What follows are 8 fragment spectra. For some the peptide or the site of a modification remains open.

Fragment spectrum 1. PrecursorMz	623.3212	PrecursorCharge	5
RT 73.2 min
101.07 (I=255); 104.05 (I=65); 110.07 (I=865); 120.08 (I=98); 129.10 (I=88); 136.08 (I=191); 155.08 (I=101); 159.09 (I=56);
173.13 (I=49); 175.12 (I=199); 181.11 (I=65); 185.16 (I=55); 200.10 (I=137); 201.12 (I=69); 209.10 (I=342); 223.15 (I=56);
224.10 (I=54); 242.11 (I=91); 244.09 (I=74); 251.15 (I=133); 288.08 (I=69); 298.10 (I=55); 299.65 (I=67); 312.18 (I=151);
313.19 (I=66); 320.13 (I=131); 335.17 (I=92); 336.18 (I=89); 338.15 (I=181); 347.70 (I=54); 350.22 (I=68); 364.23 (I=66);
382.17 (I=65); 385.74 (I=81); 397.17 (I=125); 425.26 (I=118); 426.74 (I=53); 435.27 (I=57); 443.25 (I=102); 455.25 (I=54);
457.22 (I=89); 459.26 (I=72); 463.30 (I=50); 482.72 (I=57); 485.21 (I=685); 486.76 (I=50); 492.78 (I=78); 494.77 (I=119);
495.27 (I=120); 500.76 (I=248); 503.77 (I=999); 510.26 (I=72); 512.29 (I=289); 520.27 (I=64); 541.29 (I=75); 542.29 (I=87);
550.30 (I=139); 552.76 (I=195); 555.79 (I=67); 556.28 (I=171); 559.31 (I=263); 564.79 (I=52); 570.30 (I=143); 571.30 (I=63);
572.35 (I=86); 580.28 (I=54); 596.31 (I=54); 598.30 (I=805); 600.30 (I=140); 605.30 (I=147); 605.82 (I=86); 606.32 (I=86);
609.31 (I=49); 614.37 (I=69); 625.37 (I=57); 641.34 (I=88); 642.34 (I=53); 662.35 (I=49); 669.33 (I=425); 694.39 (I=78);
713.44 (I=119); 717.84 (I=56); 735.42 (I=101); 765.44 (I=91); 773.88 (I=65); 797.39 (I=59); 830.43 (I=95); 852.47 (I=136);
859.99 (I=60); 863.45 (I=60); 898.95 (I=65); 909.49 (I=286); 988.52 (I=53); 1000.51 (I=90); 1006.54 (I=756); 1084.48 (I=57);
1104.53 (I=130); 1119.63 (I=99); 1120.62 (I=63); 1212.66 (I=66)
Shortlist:
* HAEFLAQDDGVIHLLHVLPGSAS[Phospho]LSLHR (95%)
Mods: phosphorylation on S23; Error: +1.3 ppm; Intensity explained: 72%; Order not fixed by the main ion series: H1-A2, D8-G10, V11-I12, H13-L14, P19-S23
Marked peaks:
mz,ion
503.77,y10-H3PO4++
110.07,H immonium
598.30,b5
1006.54,y10-H3PO4
485.21,b4
669.33,b6
209.10,b2
512.29,y4
909.49,y9-H3PO4
101.07,Q immonium
175.12,y1
552.76,y10++
338.15,b3
312.18,y2
570.30,a5
600.30,y11-H2O++
200.10,int. AQ
852.47,y8-H3PO4
251.15,int. IH
320.13,b3-H2O
1104.53,y10
495.27,y4-NH3
425.26,y3
155.08,int. PG
1119.63,y11-H3PO4
120.08,F immonium
830.43,b15++
335.17,b6++
765.44,y7-H3PO4
242.11,int. PGS
457.22,a4
641.34,a6
606.32,y16+++
694.39,y6-H3PO4
244.09,int. QD
201.12,int. LS
288.08,int. DDG
350.22,int. VIH
299.65,b5++
364.23,int. IHL
313.19,y5++
181.11,a2
773.88,b14++
898.95,b16++
859.99,y16-H3PO4++
797.39,b7
625.37,y5
1084.48,b10
223.15,int. IH-CO
455.25,y9-H3PO4++
580.28,b5-H2O
347.70,y6-H3PO4++
224.10,int. PGS-H2O
426.74,y8-H3PO4++
463.30,int. VIHL
609.31,y11++
173.13,int. LS-CO

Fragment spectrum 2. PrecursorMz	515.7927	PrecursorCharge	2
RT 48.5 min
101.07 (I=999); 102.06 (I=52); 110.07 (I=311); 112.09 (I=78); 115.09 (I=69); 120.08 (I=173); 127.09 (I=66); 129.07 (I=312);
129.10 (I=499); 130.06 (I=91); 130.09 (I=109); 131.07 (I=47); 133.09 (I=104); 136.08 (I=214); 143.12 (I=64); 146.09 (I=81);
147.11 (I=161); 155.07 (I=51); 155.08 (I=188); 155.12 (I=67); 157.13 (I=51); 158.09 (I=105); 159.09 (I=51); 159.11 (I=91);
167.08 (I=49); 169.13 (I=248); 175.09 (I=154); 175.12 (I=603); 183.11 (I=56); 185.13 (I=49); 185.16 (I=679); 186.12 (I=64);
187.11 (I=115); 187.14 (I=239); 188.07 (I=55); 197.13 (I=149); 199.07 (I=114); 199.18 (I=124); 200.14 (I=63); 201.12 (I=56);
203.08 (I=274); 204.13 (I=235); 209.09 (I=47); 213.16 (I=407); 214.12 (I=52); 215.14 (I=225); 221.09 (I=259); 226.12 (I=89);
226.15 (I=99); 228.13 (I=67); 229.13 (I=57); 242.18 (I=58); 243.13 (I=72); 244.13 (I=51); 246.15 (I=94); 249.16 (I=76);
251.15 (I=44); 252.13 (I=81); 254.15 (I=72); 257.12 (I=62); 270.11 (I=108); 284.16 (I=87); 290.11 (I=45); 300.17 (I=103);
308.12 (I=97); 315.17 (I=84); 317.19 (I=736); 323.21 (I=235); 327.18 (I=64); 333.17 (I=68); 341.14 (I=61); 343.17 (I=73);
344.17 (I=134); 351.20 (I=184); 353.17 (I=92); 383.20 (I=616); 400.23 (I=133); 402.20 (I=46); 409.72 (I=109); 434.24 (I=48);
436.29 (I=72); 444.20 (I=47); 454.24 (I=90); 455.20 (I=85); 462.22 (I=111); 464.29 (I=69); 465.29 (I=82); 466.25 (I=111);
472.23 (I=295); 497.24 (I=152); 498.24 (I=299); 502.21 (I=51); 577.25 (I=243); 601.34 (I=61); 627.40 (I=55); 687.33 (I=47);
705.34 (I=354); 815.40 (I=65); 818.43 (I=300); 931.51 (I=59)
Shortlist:
* VLIKDEEGK (99%)
Mods: none; Error: +0.2 ppm; Intensity explained: 26%; Order not fixed by the main ion series: none
Marked peaks:
mz,ion
185.16,a2
129.10,y1-H2O
213.16,b2
705.34,y6
818.43,y7
577.25,y5
204.13,y2
147.11,y1
187.11,y2-NH3
466.25,y8++
462.22,y4
409.72,y7++
130.09,y1-NH3
315.17,y3-H2O
333.17,y3
186.12,y2-H2O
931.51,y8
102.06,E immonium
502.21,int. KDEE
687.33,y6-H2O

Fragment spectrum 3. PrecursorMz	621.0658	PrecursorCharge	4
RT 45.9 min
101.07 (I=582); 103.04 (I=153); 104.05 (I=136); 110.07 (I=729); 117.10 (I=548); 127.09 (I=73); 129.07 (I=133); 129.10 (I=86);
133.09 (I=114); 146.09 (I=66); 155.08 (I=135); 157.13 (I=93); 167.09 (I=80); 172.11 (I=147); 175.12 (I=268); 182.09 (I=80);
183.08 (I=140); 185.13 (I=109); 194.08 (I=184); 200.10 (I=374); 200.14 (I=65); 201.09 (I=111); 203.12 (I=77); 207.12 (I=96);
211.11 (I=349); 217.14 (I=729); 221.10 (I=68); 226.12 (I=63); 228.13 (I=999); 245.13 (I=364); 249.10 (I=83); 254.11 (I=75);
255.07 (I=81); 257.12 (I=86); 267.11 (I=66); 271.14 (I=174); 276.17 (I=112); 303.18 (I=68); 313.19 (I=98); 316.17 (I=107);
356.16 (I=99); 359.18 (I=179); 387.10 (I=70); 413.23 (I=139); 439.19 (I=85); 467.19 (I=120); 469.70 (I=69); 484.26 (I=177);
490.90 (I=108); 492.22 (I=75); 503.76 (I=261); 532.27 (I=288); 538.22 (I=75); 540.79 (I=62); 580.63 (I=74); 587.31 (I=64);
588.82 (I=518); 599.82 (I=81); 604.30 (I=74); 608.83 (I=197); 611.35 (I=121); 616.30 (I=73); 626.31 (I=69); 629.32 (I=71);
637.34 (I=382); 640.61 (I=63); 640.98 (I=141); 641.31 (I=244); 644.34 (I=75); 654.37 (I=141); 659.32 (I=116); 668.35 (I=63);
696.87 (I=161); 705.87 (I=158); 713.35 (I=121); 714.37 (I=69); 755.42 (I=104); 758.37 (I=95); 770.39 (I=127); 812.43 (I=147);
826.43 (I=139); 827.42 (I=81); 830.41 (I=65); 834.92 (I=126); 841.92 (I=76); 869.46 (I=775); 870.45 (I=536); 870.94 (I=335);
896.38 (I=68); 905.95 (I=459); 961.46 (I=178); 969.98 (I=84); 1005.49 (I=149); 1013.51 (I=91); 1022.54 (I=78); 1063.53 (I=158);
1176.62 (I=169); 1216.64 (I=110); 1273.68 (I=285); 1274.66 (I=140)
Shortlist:
* VQMLAQAAEEHPLH[Carbamidomethyl]GGTGIAHTR (90%)
Mods: carbamidomethylation on H14; Error: -0.1 ppm; Intensity explained: 62%; Order not fixed by the main ion series: V1-Q2, G18-I19
Marked peaks:
mz,ion
228.13,b2
869.46,y9
110.07,H immonium
217.14,int. ML-CO
101.07,Q immonium
588.82,y11++
905.95,y17++
637.34,y12++
200.10,int. AQ
245.13,int. ML
211.11,b2-NH3
532.27,y10++
1273.68,y12
175.12,y1
359.18,b3
961.46,y18-NH3++
484.26,y4
271.14,int. AQA
1176.62,y11
696.87,y13-H2O++
705.87,y13++
1063.53,y10
1005.49,y19++
812.43,y8
654.37,y6
183.08,int. AE-H2O
413.23,y3
104.05,M immonium
770.39,y14++
834.92,y15++
467.19,int. AEEH
276.17,y2
201.09,int. AE
185.13,int. LA
316.17,int. MLA
755.42,y7
313.19,int. LAQ
207.12,y3++
157.13,int. LA-CO
969.98,y18++
249.10,int. EH-H2O
580.63,y16+++
604.30,y17+++
267.11,int. EH
200.14,a2

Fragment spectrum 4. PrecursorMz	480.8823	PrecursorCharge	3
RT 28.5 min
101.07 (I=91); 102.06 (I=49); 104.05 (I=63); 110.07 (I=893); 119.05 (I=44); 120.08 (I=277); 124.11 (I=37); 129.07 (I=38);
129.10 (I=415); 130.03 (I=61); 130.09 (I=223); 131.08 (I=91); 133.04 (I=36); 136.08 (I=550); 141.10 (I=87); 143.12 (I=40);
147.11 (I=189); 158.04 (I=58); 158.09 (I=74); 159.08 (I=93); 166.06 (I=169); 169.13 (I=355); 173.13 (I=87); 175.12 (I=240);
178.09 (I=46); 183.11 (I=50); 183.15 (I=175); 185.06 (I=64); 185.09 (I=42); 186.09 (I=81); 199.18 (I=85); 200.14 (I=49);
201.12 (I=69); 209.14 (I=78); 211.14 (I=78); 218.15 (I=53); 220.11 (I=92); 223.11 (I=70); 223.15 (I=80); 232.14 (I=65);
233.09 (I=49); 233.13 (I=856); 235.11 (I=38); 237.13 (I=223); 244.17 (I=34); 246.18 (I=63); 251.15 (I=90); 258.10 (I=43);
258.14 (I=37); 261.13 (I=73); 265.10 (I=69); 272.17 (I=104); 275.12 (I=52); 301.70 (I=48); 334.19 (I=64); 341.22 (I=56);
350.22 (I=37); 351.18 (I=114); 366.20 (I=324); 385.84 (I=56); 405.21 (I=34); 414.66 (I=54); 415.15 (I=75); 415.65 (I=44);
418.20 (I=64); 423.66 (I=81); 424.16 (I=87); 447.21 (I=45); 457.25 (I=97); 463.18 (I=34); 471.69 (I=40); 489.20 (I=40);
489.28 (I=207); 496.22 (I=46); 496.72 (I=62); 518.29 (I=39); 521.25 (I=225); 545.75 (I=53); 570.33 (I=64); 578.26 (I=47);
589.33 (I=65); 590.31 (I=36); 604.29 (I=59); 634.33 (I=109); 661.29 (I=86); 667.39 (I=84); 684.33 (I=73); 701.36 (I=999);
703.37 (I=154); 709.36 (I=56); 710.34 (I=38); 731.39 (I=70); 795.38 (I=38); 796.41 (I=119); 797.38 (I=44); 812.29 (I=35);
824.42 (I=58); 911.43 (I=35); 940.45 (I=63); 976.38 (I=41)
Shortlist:
* YC[Carbamidomethyl]FSSSMNVFAK (30%)
* FDEHHLGADGADR at M+1 (10%)
Marked peaks (top candidate):
mz,ion
136.08,Y immonium
129.10,y1-H2O
120.08,F immonium
130.09,y1-NH3
147.11,y1
796.41,y7
201.12,y2-NH3
104.05,M immonium
709.36,y6
218.15,y2
183.11,y3++
200.14,y2-H2O
133.04,C(cam) immonium

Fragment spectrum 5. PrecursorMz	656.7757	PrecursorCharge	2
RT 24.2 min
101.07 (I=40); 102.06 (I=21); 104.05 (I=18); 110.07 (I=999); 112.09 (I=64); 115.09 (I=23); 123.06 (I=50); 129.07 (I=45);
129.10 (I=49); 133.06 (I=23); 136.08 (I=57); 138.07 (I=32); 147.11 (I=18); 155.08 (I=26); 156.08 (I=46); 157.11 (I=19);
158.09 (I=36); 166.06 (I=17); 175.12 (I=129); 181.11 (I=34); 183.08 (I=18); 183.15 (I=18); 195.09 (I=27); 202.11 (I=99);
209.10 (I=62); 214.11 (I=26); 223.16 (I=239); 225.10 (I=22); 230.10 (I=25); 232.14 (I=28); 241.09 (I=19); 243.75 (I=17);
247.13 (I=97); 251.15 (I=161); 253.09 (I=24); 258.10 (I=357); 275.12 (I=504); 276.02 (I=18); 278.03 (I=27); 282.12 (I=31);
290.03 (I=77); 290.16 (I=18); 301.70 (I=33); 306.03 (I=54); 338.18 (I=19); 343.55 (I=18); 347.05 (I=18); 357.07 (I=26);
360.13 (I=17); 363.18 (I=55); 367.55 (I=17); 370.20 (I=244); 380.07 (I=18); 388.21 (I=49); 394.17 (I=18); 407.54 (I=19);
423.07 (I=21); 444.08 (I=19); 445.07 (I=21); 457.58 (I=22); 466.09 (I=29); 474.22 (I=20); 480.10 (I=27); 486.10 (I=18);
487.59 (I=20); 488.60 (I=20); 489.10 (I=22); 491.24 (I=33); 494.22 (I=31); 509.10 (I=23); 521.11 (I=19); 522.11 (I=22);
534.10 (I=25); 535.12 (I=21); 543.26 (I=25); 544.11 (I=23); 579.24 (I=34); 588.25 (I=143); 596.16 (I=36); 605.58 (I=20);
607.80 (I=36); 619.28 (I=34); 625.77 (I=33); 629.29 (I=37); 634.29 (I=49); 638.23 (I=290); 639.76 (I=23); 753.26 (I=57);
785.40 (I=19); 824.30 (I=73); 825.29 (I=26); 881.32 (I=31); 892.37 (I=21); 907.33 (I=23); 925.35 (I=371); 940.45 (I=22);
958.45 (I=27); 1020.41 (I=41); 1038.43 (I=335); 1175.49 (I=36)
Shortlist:
* HHITADGY[Phospho]YR (95%)
* HHITADGYY[Phospho]R (5%)
Mods: phosphorylation on Y8; Error: -2.2 ppm; Intensity explained: 61%; Order not fixed by the main ion series: G7-Y8
Marked peaks (top candidate):
mz,ion
110.07,H immonium
275.12,b2
925.35,y7
1038.43,y8
638.23,y4
370.20,b3-H2O
223.16,int. HI-CO
251.15,int. HI
588.25,y9++
175.12,y1
247.13,a2
824.30,y6
112.09,R-NH3 immonium
753.26,y5
136.08,Y immonium
388.21,b3
1020.41,y8-H2O
1175.49,y9
158.09,y1-NH3
579.24,y9-H2O++
907.33,y7-H2O
338.18,y2
157.11,y1-H2O

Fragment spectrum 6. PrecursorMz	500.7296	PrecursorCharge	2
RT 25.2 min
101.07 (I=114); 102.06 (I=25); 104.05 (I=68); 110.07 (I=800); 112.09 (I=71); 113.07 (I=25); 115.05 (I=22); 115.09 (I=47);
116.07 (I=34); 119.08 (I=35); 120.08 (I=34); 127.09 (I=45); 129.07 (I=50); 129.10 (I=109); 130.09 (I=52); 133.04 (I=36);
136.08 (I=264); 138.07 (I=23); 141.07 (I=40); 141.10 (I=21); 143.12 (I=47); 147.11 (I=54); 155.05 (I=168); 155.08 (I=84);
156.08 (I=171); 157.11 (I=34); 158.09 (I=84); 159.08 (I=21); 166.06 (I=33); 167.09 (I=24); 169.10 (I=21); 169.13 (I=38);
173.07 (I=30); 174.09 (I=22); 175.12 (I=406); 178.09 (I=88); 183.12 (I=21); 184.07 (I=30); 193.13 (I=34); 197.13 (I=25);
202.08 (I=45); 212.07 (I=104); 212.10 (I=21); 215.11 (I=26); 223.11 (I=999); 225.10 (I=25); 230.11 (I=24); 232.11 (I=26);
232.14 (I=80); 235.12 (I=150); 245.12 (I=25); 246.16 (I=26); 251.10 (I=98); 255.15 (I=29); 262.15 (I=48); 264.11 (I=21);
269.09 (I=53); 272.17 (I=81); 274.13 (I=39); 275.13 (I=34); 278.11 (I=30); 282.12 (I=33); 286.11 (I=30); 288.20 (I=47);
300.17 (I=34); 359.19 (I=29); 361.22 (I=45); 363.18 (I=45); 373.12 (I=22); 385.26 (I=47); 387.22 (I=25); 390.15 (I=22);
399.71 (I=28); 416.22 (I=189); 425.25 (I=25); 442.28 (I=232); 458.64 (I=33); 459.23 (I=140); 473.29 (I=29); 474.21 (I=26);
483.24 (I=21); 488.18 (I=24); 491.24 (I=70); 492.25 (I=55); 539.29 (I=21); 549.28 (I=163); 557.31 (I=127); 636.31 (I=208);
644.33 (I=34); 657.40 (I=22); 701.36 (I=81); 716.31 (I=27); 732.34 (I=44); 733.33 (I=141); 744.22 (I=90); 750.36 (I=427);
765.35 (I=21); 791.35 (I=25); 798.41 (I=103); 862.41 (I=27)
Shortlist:
* SYNSGMVSR (99%)
Mods: none; Error: +0.3 ppm; Intensity explained: 39%; Order not fixed by the main ion series: S1-Y2
Marked peaks:
mz,ion
223.11,a2
750.36,y7
175.12,y1
136.08,Y immonium
636.31,y6
549.28,y5
733.33,y7-NH3
251.10,b2
158.09,y1-NH3
112.09,R-NH3 immonium
104.05,M immonium
492.25,y4
262.15,y2
361.22,y3
732.34,y7-H2O
157.11,y1-H2O
245.12,y2-NH3
390.15,int. NSGM

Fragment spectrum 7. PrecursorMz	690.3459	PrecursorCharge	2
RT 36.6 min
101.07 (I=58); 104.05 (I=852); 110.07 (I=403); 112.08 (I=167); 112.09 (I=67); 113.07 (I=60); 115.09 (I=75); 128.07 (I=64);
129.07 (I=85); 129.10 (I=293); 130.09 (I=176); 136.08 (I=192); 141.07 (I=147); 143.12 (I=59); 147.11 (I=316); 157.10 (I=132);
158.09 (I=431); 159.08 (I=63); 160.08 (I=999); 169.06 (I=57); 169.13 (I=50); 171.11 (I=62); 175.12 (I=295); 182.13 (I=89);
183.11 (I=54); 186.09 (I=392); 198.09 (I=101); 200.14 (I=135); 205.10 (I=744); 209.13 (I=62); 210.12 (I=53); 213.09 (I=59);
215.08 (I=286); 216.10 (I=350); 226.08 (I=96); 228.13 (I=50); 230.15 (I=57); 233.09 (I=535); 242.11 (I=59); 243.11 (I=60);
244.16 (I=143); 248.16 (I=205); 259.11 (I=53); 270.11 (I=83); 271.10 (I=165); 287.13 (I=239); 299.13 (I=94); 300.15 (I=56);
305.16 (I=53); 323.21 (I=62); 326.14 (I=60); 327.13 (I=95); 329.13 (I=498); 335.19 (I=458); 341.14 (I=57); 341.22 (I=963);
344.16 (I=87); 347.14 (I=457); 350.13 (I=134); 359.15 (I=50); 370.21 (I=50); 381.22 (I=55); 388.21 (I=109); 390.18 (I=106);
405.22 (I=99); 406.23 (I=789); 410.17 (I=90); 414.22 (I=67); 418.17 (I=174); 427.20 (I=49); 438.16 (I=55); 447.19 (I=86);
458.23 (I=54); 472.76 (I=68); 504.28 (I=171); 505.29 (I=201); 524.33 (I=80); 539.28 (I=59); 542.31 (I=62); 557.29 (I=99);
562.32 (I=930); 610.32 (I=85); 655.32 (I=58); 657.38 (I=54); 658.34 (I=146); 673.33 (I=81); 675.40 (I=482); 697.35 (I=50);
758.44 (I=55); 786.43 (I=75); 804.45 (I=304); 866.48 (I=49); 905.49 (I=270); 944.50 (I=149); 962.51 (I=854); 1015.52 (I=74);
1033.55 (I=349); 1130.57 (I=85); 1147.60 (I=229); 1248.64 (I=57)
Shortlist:
* MTNAGTEIGVASTK (99%)
Mods: none; Error: +0.7 ppm; Intensity explained: 68%; Order not fixed by the main ion series: none
Marked peaks:
mz,ion
341.22,int. IGVA
562.32,y6
962.51,y10
104.05,M immonium
406.23,y4
205.10,a2
233.09,b2
329.13,b3-H2O
675.40,y7
335.19,y3
347.14,b3
158.09,int. NA-CO
186.09,int. NA
216.10,int. TN
1033.55,y11
147.11,y1
804.45,y8
129.10,y1-H2O
215.08,b2-H2O
905.49,y9
287.13,int. TNA
248.16,y2
505.29,y5
130.09,y1-NH3
418.17,b4
944.50,y10-H2O
141.07,int. GT-H2O
157.10,int. GV
390.18,a4
198.09,int. TN-H2O
344.16,int. TNAG
129.07,int. AG
1130.57,y12-NH3
786.43,y8-H2O
472.76,y10-H2O++
159.08,int. GT
171.11,int. IG
243.11,int. NAG
143.12,int. IG-CO
101.07,int. AG-CO
230.15,y2-H2O
1248.64,y13
300.15,int. EIG
228.13,int. GVA

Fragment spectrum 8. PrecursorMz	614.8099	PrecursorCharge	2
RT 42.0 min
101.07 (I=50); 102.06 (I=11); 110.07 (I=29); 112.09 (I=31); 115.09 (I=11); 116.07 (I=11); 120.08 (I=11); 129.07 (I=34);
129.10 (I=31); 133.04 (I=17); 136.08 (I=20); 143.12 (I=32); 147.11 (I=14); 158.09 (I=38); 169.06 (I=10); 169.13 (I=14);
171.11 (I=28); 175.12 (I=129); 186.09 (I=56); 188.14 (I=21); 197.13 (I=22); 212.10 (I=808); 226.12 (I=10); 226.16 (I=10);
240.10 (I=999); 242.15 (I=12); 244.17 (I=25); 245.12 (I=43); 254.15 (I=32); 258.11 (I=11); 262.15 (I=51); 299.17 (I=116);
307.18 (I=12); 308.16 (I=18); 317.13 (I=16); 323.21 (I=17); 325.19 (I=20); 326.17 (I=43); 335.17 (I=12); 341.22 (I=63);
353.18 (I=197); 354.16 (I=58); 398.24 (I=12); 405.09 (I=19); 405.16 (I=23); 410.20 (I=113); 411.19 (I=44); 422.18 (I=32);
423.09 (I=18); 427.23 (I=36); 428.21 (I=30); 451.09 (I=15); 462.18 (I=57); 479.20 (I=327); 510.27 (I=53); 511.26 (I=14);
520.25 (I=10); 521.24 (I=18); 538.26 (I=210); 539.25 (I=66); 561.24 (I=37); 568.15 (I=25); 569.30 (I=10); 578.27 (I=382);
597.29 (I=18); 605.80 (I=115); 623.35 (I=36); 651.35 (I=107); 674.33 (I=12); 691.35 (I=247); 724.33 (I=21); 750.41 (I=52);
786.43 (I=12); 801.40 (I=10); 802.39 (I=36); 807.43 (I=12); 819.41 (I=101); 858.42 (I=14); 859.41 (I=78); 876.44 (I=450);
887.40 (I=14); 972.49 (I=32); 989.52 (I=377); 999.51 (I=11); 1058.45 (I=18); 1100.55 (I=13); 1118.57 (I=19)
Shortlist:
* QE[Dehydrated]IGQIVGC[Carbamidomethyl]SR (90%)
Mods: dehydration on E2 and carbamidomethylation on C9; Error: +1.8 ppm; Intensity explained: 87%; Order not fixed by the main ion series: none
Marked peaks:
mz,ion
240.10,b2
212.10,a2
876.44,y8
578.27,y5
989.52,y9
479.20,y4
691.35,y6
538.26,b5
353.18,b3
175.12,y1
299.17,int. IGQ
605.80,precursor-H2O++
410.20,b4
651.35,b6
819.41,y7
859.41,y8-NH3
341.22,int. QIV
462.18,y4-NH3
186.09,int. GQ
510.27,a5
750.41,b7
262.15,y2
101.07,a1
245.12,y2-NH3
158.09,y1-NH3
561.24,y5-NH3
623.35,a6
802.39,y7-NH3
422.18,y3
972.49,y9-NH3
143.12,int. IG-CO
112.09,R-NH3 immonium
171.11,int. IG
405.16,y3-NH3
325.19,a3
521.24,b5-NH3
133.04,C(cam) immonium
317.13,int. VGC[Carbamidomethyl]
858.42,y8-H2O
1100.55,y10
398.24,int. GQIV
242.15,int. QI
807.43,b8
674.33,y6-NH3
335.17,b3-H2O
520.25,b5-H2O
801.40,y7-H2O

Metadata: Enzyme used for proteolysis: trypsin. MS2 spectra: HCD, acquired on Q Exactive HF.